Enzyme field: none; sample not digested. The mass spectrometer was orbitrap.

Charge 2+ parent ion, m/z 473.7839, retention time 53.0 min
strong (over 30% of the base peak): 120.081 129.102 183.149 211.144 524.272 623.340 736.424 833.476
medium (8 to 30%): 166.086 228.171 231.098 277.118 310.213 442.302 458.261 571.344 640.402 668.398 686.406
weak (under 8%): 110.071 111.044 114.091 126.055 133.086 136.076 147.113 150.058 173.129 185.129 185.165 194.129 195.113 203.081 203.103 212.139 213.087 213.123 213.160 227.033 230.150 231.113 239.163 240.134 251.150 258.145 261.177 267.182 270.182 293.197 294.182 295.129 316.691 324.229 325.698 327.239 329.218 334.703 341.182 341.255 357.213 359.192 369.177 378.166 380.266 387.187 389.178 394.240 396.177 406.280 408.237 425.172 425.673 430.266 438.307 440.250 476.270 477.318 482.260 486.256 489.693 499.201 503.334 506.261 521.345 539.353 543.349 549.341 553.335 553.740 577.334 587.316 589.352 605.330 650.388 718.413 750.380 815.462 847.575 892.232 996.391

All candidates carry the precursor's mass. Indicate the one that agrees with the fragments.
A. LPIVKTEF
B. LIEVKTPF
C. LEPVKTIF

Answer: A (LPIVKTEF). b and y ions that find a matching peak: 9 for A, 2 for B and 4 for C.

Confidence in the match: secure, 99%
Fragment annotation: immonium F = 120.081; y1 = 166.086; a2 = 183.149; int IV-CO = 185.165; int TE-CO = 203.103; b2 = 211.144; int KT-H2O = 212.139; int TE-H2O = 213.087; int IV = 213.160; int VK = 228.171; int KT = 230.150; int TE = 231.098; y2-H2O = 277.118; y2 = 295.129; int PIV = 310.213; b3 = 324.229; int VKT = 329.218; int KTE-H2O = 341.182; int IVK = 341.255; int KTE = 359.192; y3-H2O = 378.166; y3 = 396.177; y7-H2O++ = 408.237; int PIVK = 438.307; int IVKT = 442.302; int VKTE = 458.261; y4-H2O = 506.261; y4 = 524.272; int PIVKT = 539.353; y5-H2O = 605.330; y5 = 623.340; int PIVKTE = 668.398; y6-H2O = 718.413; y6 = 736.424; y7-H2O = 815.462; y7 = 833.476